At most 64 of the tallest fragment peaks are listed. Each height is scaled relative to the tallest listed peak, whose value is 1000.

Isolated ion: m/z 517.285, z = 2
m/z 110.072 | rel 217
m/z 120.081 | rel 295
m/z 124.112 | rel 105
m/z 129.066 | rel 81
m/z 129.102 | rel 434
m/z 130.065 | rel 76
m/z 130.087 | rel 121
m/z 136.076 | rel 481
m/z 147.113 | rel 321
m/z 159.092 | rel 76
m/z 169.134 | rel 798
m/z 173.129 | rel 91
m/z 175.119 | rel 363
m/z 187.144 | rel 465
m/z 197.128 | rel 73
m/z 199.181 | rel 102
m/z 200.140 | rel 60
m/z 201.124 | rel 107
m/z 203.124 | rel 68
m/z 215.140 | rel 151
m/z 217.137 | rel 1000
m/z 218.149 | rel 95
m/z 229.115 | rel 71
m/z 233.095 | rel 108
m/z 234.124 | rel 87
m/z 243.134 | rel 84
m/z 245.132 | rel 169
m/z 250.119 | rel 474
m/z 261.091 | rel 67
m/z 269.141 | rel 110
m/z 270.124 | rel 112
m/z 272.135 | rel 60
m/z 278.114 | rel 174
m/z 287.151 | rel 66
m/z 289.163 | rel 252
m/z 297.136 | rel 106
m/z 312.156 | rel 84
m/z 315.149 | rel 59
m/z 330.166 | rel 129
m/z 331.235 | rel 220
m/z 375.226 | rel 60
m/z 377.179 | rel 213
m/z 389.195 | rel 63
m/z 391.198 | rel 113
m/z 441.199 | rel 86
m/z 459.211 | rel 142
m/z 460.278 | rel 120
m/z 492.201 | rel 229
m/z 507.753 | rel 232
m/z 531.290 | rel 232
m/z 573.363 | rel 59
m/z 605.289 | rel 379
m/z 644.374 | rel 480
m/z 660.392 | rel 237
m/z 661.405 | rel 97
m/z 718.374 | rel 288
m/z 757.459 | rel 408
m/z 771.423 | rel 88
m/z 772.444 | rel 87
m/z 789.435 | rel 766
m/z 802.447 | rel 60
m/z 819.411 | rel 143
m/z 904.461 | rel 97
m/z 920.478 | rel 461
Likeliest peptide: IMESIEIAK
Confidence: firm, 99%
Not ruled out: nothing close
Elemental formula: C45H80N10O15S
Monoisotopic mass: 1032.5525 Da
Share of listed intensity explained: 35%
Precursor neutral mass: 1032.555 Da
Peptide ends: one end was not made by the enzyme
Stretches of unproven order: none
Peak identities:
  129.10 y1-H2O
  130.09 y1-NH3
  147.11 y1
  200.14 y2-H2O
  201.12 y2-NH3
  217.14 a2
  218.15 y2
  245.13 b2
  312.16 internal-ESI-H2O
  330.17 internal-ESI
  331.24 y3
  459.21 internal-ESIE
  460.28 y4
  573.36 y5
  660.39 y6
  771.42 y7-H2O
  789.44 y7
  920.48 y8

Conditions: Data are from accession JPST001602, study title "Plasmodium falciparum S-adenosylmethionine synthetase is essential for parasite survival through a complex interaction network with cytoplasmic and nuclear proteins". Sample details: organism: Plasmodium falciparum; strain: NF54; extract: streptavidin pull-down of biotinylated proteins; method: nanoLC-MS/MS Orbitrap Exploris 480 DDA positive mode. The peptides come from proteins digested with trypsin. The fragments were produced by HCD.